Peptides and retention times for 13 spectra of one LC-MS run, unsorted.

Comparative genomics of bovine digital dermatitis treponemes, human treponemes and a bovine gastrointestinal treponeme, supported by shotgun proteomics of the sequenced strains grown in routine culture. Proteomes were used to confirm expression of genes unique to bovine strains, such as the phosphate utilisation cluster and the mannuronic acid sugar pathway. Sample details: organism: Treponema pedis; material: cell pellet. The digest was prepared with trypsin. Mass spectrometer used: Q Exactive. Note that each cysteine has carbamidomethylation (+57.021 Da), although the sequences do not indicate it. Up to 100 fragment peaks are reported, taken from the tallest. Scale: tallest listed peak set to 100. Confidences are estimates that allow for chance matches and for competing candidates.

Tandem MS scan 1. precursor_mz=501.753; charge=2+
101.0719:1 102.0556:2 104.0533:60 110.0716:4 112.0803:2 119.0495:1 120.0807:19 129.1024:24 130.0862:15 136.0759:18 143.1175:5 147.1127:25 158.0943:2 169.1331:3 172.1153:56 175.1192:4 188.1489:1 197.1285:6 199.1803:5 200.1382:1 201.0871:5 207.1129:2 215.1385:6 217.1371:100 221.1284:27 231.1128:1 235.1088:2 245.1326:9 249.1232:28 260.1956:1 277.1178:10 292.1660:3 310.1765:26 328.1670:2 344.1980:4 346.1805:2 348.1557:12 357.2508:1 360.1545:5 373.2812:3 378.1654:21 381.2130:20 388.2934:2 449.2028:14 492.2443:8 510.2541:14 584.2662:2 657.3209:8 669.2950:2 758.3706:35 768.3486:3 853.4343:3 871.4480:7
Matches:
1) MLTFEAYK (confidence 99%)
Fragment assignments:
immonium E	102.0556
immonium M	104.0533
immonium F	120.0807
y1-H2O+	129.1024
y1-NH3+	130.0862
immonium Y	136.0759
y1+	147.1127
internal LT-H2O	197.1285
internal EA	201.0871
internal AY-CO	207.1129
internal LT	215.1385
a2+	217.1371
internal TF-CO	221.1284
internal TF-H2O	231.1128
internal AY	235.1088
b2+	245.1326
internal TF	249.1232
internal FE	277.1178
y2-H2O+	292.1660
y2+	310.1765
b3-H2O+	328.1670
b3+	346.1805
internal FEA	348.1557
internal TFE-H2O	360.1545
internal TFE	378.1654
y3+	381.2130
internal TFEA	449.2028
y4-H2O+	492.2443
y4+	510.2541
y5+	657.3209
y6+	758.3706
y7-H2O+	853.4343
y7+	871.4480
Elution time: 42.0 minutes

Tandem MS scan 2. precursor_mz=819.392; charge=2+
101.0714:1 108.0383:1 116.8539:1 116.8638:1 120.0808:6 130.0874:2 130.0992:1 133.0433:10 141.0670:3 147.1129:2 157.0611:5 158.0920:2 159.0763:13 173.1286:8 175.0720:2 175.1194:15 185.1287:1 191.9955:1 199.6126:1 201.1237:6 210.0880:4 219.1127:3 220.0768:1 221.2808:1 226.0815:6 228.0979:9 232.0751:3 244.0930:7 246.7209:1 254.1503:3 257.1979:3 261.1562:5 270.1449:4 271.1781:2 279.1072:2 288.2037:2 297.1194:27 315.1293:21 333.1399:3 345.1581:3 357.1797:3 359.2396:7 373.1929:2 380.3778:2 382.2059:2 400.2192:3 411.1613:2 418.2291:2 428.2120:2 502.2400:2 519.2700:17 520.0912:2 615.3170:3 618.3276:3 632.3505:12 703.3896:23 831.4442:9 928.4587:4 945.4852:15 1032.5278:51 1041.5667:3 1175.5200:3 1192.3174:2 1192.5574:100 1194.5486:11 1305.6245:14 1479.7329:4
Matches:
1) ASSSICSNQALCALR (confidence 99%)
Fragment assignments:
immonium Q	101.0714
immonium C(cam)	133.0433
b2-H2O+	141.0670
internal SS-H2O	157.0611
y1-NH3+	158.0920
b2+	159.0763
internal SI-CO	173.1286
internal SS	175.0720
y1+	175.1194
internal AL	185.1287
internal SI	201.1237
b3-H2O+	228.0979
internal CA	232.0751
y2-NH3+	271.1781
y2+	288.2037
b4-H2O+	315.1293
b4+	333.1399
internal ALC	345.1581
y3+	359.2396
b5-H2O+	428.2120
y4-NH3+	502.2400
y4+	519.2700
y5-NH3+	615.3170
y5+	632.3505
y6+	703.3896
y7+	831.4442
y8-NH3+	928.4587
y8+	945.4852
y9+	1032.5278
y10-NH3+	1175.5200
y10+	1192.5574
y11+	1305.6245
y13+	1479.7329
Elution time: 38.5 minutes

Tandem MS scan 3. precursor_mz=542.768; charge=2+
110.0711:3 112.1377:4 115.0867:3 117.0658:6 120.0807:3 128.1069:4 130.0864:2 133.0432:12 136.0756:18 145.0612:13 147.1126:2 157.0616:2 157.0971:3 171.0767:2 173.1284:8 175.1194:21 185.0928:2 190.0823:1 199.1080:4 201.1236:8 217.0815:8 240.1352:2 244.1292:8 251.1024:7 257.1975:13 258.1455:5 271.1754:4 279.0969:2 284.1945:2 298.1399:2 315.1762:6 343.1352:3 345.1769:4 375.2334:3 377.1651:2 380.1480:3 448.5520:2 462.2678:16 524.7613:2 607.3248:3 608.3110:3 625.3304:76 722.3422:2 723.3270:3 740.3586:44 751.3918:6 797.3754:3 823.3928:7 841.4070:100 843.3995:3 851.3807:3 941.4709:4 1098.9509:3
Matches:
1) SGVTDYSSIR (confidence 99%)
Fragment assignments:
a2+	117.0658
immonium Y	136.0756
b2+	145.0612
internal GV	157.0971
internal VT-CO	173.1284
y1+	175.1194
internal VT	201.1236
internal TD	217.0815
internal GVT-H2O	240.1352
b3+	244.1292
internal YS	251.1024
internal GVT	258.1455
y2-NH3+	271.1754
internal DY	279.0969
b4+	345.1769
y3+	375.2334
internal TDY	380.1480
y4+	462.2678
y5-H2O+	607.3248
y5-NH3+	608.3110
y5+	625.3304
y6-H2O+	722.3422
y6-NH3+	723.3270
y6+	740.3586
y7-H2O+	823.3928
y7+	841.4070
Elution time: 30.7 minutes

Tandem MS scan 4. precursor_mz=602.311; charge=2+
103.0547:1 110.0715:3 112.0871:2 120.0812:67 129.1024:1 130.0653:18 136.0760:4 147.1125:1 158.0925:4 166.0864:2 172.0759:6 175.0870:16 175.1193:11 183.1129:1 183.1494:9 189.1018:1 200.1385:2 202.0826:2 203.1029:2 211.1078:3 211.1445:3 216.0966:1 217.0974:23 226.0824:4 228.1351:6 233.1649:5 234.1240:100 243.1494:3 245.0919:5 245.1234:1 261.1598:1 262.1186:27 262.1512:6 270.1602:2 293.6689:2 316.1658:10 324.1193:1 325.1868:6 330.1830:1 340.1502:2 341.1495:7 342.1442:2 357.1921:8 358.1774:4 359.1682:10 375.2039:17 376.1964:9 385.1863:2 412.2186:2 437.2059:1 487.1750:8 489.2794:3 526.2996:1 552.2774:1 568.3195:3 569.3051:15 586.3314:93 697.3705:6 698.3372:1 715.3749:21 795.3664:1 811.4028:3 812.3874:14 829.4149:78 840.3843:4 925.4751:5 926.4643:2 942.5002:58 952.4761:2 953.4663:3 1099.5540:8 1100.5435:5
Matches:
1) NFLNEPINSR (confidence 99%)
Fragment assignments:
immonium R-NH3	112.0871
immonium F	120.0812
y1-NH3+	158.0925
y1+	175.1193
internal PI-CO	183.1494
internal LN-CO	200.1385
internal NS	202.0826
internal PI	211.1445
internal LN	228.1351
internal FL-CO	233.1649
a2+	234.1240
b2-NH3+	245.0919
y2-NH3+	245.1234
internal FL	261.1598
b2+	262.1186
y2+	262.1512
y5++	293.6689
internal PIN	325.1868
b3-H2O+	357.1921
b3-NH3+	358.1774
y3-NH3+	359.1682
b3+	375.2039
y3+	376.1964
internal PINS	412.2186
y4+	489.2794
y5-H2O+	568.3195
y5-NH3+	569.3051
y5+	586.3314
y6-H2O+	697.3705
y6+	715.3749
b7-NH3+	811.4028
y7-NH3+	812.3874
y7+	829.4149
y8-NH3+	925.4751
y8+	942.5002
Elution time: 38.8 minutes

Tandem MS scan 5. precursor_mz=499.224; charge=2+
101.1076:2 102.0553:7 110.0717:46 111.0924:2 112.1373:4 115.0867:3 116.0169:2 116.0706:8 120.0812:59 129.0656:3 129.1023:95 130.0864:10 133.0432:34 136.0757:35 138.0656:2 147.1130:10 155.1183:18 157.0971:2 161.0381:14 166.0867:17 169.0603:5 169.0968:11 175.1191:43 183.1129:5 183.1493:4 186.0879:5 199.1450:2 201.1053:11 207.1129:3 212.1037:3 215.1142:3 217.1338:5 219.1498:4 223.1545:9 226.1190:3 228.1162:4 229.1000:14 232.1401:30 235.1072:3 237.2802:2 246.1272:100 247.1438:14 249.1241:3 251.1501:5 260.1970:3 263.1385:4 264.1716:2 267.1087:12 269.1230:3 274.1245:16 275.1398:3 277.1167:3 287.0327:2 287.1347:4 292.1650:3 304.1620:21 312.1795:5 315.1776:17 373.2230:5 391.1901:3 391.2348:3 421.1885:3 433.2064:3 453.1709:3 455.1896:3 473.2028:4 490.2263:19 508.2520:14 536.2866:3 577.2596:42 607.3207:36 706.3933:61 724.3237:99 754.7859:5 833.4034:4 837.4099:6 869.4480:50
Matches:
1) CLFSGEER (confidence 99%)
Fragment assignments:
immonium E	102.0553
immonium F	120.0812
a1+	133.0432
y1+	175.1191
internal FS-CO	207.1129
internal FS	235.1072
a2+	246.1272
b2+	274.1245
y2-NH3+	287.1347
y2+	304.1620
b3+	421.1885
y3+	433.2064
y4-NH3+	473.2028
y4+	490.2263
y5+	577.2596
y6+	724.3237
y7+	837.4099
Elution time: 30.7 minutes

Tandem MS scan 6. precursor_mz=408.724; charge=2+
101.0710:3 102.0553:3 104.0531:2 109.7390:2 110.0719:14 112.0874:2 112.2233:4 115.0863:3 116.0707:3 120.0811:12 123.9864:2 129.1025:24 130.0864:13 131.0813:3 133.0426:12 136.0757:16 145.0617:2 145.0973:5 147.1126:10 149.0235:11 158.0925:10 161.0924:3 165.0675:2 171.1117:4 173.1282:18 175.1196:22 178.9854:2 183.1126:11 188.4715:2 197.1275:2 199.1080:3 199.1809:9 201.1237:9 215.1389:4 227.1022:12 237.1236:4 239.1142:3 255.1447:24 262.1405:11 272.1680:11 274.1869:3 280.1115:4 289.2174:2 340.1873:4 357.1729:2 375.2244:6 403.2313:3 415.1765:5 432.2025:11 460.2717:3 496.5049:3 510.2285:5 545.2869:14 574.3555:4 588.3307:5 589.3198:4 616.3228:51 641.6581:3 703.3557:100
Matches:
1) ISALCPR (confidence 99%)
Fragment assignments:
immonium R-NH3	112.0874
immonium C(cam)	133.0426
y1-NH3+	158.0925
a2+	173.1282
y1+	175.1196
b2-H2O+	183.1126
b2+	201.1237
y2-NH3+	255.1447
y3-NH3+	415.1765
y3+	432.2025
y4+	545.2869
y5+	616.3228
y6+	703.3557
Elution time: 25.8 minutes

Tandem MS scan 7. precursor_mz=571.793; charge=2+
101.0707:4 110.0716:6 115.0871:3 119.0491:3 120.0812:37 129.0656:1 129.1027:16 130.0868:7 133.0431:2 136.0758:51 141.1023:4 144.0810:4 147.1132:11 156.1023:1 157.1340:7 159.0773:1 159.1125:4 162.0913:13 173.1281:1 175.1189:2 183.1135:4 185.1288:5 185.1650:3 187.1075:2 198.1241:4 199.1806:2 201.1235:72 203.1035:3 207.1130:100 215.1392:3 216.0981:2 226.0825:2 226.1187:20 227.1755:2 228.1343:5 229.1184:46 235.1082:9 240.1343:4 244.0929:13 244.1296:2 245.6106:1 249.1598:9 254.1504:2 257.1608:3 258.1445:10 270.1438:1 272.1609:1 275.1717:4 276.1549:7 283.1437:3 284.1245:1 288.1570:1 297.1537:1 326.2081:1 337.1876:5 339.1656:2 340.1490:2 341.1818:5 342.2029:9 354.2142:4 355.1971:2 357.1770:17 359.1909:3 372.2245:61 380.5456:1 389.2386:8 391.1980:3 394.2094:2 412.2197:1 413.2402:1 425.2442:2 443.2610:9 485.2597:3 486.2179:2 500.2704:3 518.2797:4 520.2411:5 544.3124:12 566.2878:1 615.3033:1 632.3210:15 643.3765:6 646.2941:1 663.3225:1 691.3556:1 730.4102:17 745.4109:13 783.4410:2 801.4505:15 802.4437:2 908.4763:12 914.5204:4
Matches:
1) SFYLNELEK (confidence 99%)
Fragment assignments:
immonium F	120.0812
y1-H2O+	129.1027
y1-NH3+	130.0868
immonium Y	136.0758
y1+	147.1132
a2+	207.1130
b2+	235.1082
y2-H2O+	258.1445
y2+	276.1549
internal LNE-H2O	339.1656
internal LNE	357.1770
y3+	389.2386
internal YLN	391.1980
internal NELE	486.2179
y4-H2O+	500.2704
y4+	518.2797
internal YLNE	520.2411
y5-NH3+	615.3033
y5+	632.3210
y6+	745.4109
y7+	908.4763
Likely interfering peptide: DLLASVTAPQK, 2+, precursor 571.83. Ions: b2+ 229.1184, y2+ 275.1717, b3+ 342.2029, y3+ 372.2245, b4+ 413.2402, y4+ 443.2610, y5+ 544.3124, y6+ 643.3765, y7+ 730.4102, y8+ 801.4505
Elution time: 45.2 minutes

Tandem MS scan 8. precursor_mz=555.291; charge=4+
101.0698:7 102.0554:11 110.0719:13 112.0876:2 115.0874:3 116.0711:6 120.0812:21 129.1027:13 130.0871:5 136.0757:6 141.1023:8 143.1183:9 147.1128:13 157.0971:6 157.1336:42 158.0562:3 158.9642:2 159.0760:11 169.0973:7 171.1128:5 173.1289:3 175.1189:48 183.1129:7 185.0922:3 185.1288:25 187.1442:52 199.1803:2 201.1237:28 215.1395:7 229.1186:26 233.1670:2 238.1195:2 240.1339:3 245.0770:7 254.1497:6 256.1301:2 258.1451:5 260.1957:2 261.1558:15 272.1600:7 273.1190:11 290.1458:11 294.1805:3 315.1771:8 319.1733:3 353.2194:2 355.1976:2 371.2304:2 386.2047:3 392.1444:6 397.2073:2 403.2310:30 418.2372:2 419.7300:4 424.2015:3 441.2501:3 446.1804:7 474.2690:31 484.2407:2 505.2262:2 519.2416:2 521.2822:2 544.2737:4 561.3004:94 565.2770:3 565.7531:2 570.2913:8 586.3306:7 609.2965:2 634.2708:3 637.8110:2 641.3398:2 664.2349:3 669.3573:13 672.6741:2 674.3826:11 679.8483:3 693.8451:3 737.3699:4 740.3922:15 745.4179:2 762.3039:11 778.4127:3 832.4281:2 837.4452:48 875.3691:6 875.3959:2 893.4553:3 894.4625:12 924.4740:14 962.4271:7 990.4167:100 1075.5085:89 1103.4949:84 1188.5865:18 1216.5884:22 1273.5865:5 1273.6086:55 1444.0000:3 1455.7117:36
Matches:
1) VEVNCHHNIIGLSALSAIDR (confidence 99%)
Fragment assignments:
immonium E	102.0554
immonium H	110.0719
immonium R-NH3	112.0876
internal IG-CO	143.1183
internal AL-CO	157.1336
internal SA	159.0760
internal IG	171.1128
y1+	175.1189
internal AL	185.1288
a2+	201.1237
b2+	229.1186
internal GLS-H2O	240.1339
internal LSA-H2O	254.1497
internal GLS	258.1451
internal LSA	272.1600
y2-NH3+	273.1190
y2+	290.1458
internal IGLS	371.2304
y3-NH3+	386.2047
y3+	403.2310
y4+	474.2690
y5-NH3+	544.2737
y5+	561.3004
y6+	674.3826
b12++	693.8451
b13++	737.3699
y7+	745.4179
a8+	962.4271
b8+	990.4167
a9+	1075.5085
b9+	1103.4949
a10+	1188.5865
b10+	1216.5884
b11+	1273.6086
b13-H2O+	1455.7117
Elution time: 51.8 minutes

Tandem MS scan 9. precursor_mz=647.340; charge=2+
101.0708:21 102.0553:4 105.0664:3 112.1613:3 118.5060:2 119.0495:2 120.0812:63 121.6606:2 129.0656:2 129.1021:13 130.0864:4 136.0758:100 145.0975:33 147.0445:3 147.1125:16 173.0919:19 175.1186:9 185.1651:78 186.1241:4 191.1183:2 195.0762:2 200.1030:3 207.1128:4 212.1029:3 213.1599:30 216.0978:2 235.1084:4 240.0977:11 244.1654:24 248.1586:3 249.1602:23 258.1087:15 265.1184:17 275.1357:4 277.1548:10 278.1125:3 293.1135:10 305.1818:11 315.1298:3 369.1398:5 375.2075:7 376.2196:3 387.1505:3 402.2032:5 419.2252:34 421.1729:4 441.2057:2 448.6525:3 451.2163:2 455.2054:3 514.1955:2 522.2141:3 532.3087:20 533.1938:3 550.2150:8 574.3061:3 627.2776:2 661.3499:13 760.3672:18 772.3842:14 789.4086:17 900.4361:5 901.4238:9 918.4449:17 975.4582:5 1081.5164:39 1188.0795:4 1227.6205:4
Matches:
1) VLYEQEINGTK (confidence 99%)
Fragment assignments:
immonium Q	101.0708
immonium E	102.0553
y1-H2O+	129.1021
y1-NH3+	130.0864
immonium Y	136.0758
y1+	147.1125
a2+	185.1651
b2+	213.1599
internal EQ-H2O	240.0977
y2+	248.1586
internal LY-CO	249.1602
internal EQ	258.1087
internal YE-CO	265.1184
internal LY	277.1548
internal YE	293.1135
y3+	305.1818
internal EQE-H2O	369.1398
b3+	376.2196
internal EQE	387.1505
y4-NH3+	402.2032
y4+	419.2252
internal YEQ	421.1729
y8-NH3++	451.2163
y5+	532.3087
internal YEQE	550.2150
y6+	661.3499
y7-NH3+	772.3842
y7+	789.4086
y8-H2O+	900.4361
y8-NH3+	901.4238
y8+	918.4449
y9+	1081.5164
Elution time: 32.8 minutes

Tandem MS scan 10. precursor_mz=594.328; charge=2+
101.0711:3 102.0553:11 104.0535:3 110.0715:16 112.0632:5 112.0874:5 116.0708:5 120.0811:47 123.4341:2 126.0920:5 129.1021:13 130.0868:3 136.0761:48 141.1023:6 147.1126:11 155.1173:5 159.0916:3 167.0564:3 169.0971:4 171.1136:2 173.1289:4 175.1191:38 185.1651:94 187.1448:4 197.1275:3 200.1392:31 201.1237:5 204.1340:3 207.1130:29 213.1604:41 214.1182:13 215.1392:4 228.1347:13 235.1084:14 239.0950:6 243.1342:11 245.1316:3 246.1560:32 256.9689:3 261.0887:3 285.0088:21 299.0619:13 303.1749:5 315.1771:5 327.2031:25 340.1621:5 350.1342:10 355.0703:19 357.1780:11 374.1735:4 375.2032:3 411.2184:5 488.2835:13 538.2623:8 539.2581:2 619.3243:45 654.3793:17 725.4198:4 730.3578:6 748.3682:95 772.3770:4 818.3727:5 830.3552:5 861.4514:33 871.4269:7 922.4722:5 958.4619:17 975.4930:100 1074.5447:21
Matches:
1) IVNIEMLEAR (confidence 99%)
Fragment assignments:
immonium E	102.0553
immonium M	104.0535
immonium R-NH3	112.0874
y1+	175.1191
a2+	185.1651
internal NI-CO	200.1392
b2+	213.1604
internal VN	214.1182
internal IE-CO	215.1392
internal NI	228.1347
internal IE	243.1342
internal ML	245.1316
y2+	246.1560
internal EM	261.0887
b3+	327.2031
internal NIE	357.1780
internal IEM	374.1735
y3+	375.2032
y4+	488.2835
y5+	619.3243
y6-H2O+	730.3578
y6+	748.3682
y7+	861.4514
y8-NH3+	958.4619
y8+	975.4930
Elution time: 48.6 minutes

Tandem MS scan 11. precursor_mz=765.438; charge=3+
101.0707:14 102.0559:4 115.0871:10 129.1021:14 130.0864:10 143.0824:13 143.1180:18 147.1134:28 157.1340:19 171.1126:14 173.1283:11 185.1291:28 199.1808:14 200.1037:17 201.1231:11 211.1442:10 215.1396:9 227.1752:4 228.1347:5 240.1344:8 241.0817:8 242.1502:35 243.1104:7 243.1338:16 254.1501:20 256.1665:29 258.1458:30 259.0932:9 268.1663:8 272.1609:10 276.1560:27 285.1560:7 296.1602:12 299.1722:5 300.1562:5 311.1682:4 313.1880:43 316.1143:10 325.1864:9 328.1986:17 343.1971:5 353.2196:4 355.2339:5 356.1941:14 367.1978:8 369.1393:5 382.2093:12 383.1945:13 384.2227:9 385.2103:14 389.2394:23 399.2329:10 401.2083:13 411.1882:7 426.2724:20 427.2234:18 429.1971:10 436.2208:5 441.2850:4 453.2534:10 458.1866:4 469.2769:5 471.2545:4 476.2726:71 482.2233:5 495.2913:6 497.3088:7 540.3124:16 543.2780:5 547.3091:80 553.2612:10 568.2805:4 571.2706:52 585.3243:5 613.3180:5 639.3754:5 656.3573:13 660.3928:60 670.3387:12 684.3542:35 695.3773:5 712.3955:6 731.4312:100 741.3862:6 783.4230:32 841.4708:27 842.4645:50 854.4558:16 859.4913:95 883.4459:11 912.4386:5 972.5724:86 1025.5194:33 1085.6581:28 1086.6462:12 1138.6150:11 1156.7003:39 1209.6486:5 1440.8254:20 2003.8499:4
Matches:
1) AAIEEGIVAGGGLALIQAIASLEK (confidence 99%)
Fragment assignments:
immonium Q	101.0707
immonium E	102.0559
a2+	115.0871
y1-H2O+	129.1021
y1-NH3+	130.0864
b2+	143.0824
internal GI-CO	143.1180
y1+	147.1134
internal AI-CO	157.1340
internal GI	171.1126
internal SL-CO	173.1283
internal AI	185.1291
internal LI-CO	199.1808
internal QA	200.1037
internal SL	201.1231
internal IE-CO	215.1396
internal LI	227.1752
internal VAG	228.1347
internal EE-H2O	241.0817
internal IQ	242.1502
internal AGGG	243.1104
internal IE	243.1338
internal IAS-H2O	254.1501
b3+	256.1665
y2-H2O+	258.1458
internal EE	259.0932
internal IAS	272.1609
y2+	276.1560
internal VAGG	285.1560
internal GGLA	299.1722
internal EGI	300.1562
internal IQA	313.1880
internal EEG	316.1143
internal AIAS	343.1971
internal LIQ	355.2339
b4-H2O+	367.1978
internal QAIA	384.2227
b4+	385.2103
y3+	389.2394
internal ALIQ	426.2724
internal IEEG	429.1971
y4+	476.2726
a6+	543.2780
y5+	547.3091
b6-H2O+	553.2612
b6+	571.2706
a7+	656.3573
y6+	660.3928
b7+	684.3542
y7+	731.4312
b8+	783.4230
y8-H2O+	841.4708
y8-NH3+	842.4645
b9+	854.4558
y8+	859.4913
y9+	972.5724
b12+	1025.5194
y10+	1085.6581
b13+	1138.6150
y11+	1156.7003
b14+	1209.6486
y15+	1440.8254
Elution time: 86.4 minutes

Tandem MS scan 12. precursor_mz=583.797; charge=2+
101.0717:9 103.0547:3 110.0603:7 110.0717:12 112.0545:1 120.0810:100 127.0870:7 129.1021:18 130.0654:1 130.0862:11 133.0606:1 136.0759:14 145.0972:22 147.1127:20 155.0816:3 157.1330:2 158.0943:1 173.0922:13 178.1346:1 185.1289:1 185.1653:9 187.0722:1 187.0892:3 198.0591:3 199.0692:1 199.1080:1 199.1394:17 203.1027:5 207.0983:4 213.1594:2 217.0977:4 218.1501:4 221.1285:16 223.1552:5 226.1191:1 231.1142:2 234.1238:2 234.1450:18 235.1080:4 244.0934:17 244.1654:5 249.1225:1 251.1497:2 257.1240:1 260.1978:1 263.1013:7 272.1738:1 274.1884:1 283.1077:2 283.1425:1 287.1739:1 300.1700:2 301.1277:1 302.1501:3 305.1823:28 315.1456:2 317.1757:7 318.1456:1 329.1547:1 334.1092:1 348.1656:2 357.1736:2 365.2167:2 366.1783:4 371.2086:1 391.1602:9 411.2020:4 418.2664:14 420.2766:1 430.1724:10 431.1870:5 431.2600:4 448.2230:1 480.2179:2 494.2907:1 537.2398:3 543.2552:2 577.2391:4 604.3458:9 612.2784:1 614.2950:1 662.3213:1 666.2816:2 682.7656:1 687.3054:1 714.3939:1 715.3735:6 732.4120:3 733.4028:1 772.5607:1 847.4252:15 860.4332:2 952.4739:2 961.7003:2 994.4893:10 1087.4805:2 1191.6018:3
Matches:
1) ATFDQWLASK (confidence 99%)
Fragment assignments:
immonium Q	101.0717
immonium F	120.0810
y1-H2O+	129.1021
y1-NH3+	130.0862
a2+	145.0972
y1+	147.1127
b2-H2O+	155.0816
internal LA-CO	157.1330
b2+	173.0922
internal LA	185.1289
internal TF-CO	221.1285
internal TF-H2O	231.1142
y2+	234.1450
internal FD-CO	235.1080
internal DQ	244.0934
internal TF	249.1225
internal FD	263.1013
internal WL-CO	272.1738
y3-H2O+	287.1739
internal WL	300.1700
b3-H2O+	302.1501
y3+	305.1823
internal QW	315.1456
internal WLA	371.2086
internal FDQ	391.1602
y4+	418.2664
internal DQW	430.1724
internal DQWL	543.2552
internal FDQW	577.2391
y5+	604.3458
y6-H2O+	714.3939
y6-NH3+	715.3735
y7+	847.4252
Elution time: 49.2 minutes

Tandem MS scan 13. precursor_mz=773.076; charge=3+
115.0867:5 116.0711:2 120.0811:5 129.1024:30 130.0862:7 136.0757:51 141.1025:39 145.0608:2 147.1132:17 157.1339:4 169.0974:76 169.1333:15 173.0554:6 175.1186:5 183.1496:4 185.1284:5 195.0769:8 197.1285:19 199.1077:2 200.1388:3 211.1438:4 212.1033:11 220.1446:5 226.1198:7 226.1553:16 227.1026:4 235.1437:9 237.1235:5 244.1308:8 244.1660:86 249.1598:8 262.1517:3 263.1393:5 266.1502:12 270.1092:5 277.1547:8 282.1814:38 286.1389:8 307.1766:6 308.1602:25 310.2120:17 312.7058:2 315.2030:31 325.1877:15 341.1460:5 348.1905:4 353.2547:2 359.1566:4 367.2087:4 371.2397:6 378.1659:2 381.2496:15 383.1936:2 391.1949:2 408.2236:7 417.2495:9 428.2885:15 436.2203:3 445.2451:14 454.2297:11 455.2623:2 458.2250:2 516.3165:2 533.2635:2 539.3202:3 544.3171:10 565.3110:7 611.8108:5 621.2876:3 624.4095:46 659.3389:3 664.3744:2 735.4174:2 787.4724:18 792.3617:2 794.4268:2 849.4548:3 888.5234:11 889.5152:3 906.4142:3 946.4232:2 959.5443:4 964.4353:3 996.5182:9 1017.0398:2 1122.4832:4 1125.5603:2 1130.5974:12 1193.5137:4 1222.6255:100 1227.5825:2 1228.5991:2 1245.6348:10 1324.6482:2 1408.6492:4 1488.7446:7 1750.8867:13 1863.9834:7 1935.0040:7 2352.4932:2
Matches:
1) GDLPALYVDKDGNATYPVLAPK (confidence 99%)
Fragment assignments:
y1-H2O+	129.1024
y1-NH3+	130.0862
immonium Y	136.0757
a2+	145.0608
y1+	147.1132
b2+	173.0554
y2-H2O+	226.1553
y2+	244.1660
internal LPA	282.1814
b3+	286.1389
internal PVL	310.2120
y6++	312.7058
y3+	315.2030
internal ALY	348.1905
internal DKD	359.1566
internal YVD	378.1659
internal PVLA	381.2496
b4+	383.1936
y4+	428.2885
b5-H2O+	436.2203
internal PALY	445.2451
b5+	454.2297
internal VDKD	458.2250
internal PALYV	544.3171
y6+	624.4095
internal PALYVD	659.3389
y7+	787.4724
y15++	794.4268
y8+	888.5234
y9+	959.5443
y21++	1130.5974
b12-NH3+	1227.5825
y12-NH3+	1228.5991
y12+	1245.6348
y14+	1488.7446
y16+	1750.8867
y17+	1863.9834
y18+	1935.0040
Likely interfering peptide: NPLPEFNAVGVYAR, 2+, precursor 773.91. Ions: y1+ 175.1186, b2+ 212.1033, b3+ 325.1877, y5+ 565.3110, y6+ 664.3744, y7+ 735.4174, y8+ 849.4548, y11+ 1222.6255
Elution time: 53.1 minutes